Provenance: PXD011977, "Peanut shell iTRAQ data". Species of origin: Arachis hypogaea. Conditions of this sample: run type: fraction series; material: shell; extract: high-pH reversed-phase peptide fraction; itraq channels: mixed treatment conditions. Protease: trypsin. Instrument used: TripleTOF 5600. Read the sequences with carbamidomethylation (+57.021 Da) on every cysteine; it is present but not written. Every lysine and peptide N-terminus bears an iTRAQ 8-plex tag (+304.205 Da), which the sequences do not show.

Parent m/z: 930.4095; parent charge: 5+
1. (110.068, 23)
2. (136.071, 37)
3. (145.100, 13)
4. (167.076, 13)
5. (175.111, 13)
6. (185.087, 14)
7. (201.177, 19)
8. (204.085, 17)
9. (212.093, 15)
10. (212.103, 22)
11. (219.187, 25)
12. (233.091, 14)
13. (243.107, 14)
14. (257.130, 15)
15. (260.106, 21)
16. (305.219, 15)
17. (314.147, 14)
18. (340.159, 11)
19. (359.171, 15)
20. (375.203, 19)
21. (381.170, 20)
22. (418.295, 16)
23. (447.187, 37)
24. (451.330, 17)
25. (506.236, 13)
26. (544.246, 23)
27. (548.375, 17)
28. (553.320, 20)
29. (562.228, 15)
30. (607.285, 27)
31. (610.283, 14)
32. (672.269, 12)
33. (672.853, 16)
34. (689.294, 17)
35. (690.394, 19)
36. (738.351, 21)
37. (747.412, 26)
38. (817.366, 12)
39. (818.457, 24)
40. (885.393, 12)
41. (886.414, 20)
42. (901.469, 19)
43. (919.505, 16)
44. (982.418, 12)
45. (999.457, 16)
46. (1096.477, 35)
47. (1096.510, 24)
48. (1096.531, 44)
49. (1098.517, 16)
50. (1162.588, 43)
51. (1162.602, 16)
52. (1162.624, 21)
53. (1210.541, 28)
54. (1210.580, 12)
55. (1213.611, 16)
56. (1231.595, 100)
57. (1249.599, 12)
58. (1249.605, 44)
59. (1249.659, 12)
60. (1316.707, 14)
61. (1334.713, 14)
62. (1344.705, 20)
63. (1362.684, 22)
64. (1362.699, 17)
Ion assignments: imm(H) 110.068; int. NP 212.103; int. MQ 260.106; int. PNF 359.171; y3 375.203; int. PSFD 447.187; y4 506.236; b2 553.320; y5 607.285; b10-H2O²⁺ 672.853; int. PSFDNQ 689.294; b3 690.394; b4 747.412; b5 818.457; y7 885.393; b6-H2O 901.469; b6 919.505; y8-NH3 982.418; y8 999.457; y9 1096.477; b8 1162.588; y10 1210.541; b9-H2O 1231.595; b9 1249.605; a10 1334.713; b10-H2O 1344.705; b10 1362.699
Candidates:
* TFHGATQDSIPSFDNQQYYSTMQQVMQNPNFMTMAER | probable, 90%
Modifications: only the fixed ones; Precursor mass error: -16.3 ppm; Bonds covered: 15 of 36; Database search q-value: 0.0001; Order not shown by the fragments: T1-F2, Q7-D8, P11-Q27, F31-M32, A35-R37